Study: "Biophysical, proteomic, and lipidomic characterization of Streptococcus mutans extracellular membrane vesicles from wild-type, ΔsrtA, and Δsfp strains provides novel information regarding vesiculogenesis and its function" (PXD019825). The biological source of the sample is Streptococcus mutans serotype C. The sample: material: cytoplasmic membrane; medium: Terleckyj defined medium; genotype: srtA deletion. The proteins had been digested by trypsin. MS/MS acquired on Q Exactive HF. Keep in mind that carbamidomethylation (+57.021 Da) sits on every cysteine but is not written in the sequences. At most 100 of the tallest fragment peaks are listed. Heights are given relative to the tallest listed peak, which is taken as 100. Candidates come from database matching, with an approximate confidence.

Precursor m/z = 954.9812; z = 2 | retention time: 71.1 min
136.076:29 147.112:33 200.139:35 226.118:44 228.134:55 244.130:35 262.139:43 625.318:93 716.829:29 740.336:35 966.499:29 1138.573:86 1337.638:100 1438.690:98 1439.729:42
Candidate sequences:
* NLDKTAQGDLIDSYLDK	confident
Mods: none; Chemical formula: C82H133N21O31; Monoisotopic mass: 1907.9476 Da; Precursor error: +0.1 ppm; Matched intensity: 85%; Cleavages seen: 9 of 16; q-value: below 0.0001; Source protein: ATP synthase subunit b (atpF, P95785); Residues: 145-161; Taxon: Streptococcus mutans; Precursor neutral mass: 1907.948 Da; Stretches of unproven order: N1-L2, D3-K4, A6-Q7, G8-D9, S13-L15
Fragment annotation:
1337.64,y12
1438.69,y13
625.32,y5
1138.57,y10
228.13,b2
262.14,y2
740.34,y6
244.13,y2-H2O
200.14,a2
147.11,y1
136.08,immonium Y
966.50,y8